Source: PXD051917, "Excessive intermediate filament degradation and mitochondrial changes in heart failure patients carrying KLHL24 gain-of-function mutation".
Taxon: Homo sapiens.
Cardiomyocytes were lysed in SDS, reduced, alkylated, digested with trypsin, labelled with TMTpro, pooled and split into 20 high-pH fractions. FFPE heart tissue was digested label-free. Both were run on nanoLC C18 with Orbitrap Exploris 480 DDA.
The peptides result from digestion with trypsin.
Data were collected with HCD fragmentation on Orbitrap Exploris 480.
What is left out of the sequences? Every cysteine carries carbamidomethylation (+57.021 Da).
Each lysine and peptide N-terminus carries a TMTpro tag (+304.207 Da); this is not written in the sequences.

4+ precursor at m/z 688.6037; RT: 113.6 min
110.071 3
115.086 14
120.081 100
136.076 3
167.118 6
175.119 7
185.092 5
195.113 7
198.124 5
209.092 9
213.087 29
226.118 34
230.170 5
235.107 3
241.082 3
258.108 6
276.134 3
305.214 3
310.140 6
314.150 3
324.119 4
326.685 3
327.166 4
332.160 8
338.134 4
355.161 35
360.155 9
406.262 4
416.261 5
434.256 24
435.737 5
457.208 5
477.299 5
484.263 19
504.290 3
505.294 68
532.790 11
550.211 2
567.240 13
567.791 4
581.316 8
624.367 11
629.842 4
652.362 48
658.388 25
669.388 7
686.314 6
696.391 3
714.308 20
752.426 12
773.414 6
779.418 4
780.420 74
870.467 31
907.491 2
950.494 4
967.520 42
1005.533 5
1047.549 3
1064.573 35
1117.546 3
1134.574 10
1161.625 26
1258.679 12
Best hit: EAFQPQEPDFPPPPPDLEQLR
Certainty: firm, 99%
Chemical formula: C120[13C]7H188N28[15N]2O38
Calculated monoisotopic mass: 2750.3876 Da
Backbone bonds with an ion: 15 of 20
Protein: Vinculin (VCL, P18206)
Location: 833-853
Taxon: Homo sapiens
Measured neutral mass: 2750.386 Da
Residues whose order the peaks leave open: P5-Q6, P8-F10, L17-E18, Q19-L20
Matched peaks: 120.081 F immonium, 167.118 internal PP-CO, 175.119 y(1), 185.092 internal PD-CO, 195.113 internal PP, 198.124 internal QP-CO, 213.087 internal PD, 226.118 internal QP, 258.108 internal QE, 276.134 internal FQ, 305.214 whole tag, 310.140 internal PPD, 355.161 internal PQE, 360.155 internal PDF, 406.262 a(1), 416.261 y(3), 434.256 b(1), 435.737 y(7)^2, 457.208 internal PDFP, 477.299 a(2), 484.263 y(8)^2, 505.294 b(2), 532.790 y(9)^2, 567.240 internal PQEPD, 581.316 y(10)^2, 624.367 a(3), 629.842 y(11)^2, 652.362 b(3), 658.388 y(5), 714.308 internal PQEPDF, 752.426 a(4), 773.414 y(6), 780.420 b(4), 870.467 y(7), 950.494 y(8)-NH3, 967.520 y(8), 1005.533 b(6), 1047.549 y(9)-NH3, 1064.573 y(9), 1117.546 b(7)-NH3, 1134.574 b(7), 1161.625 y(10), 1258.679 y(11)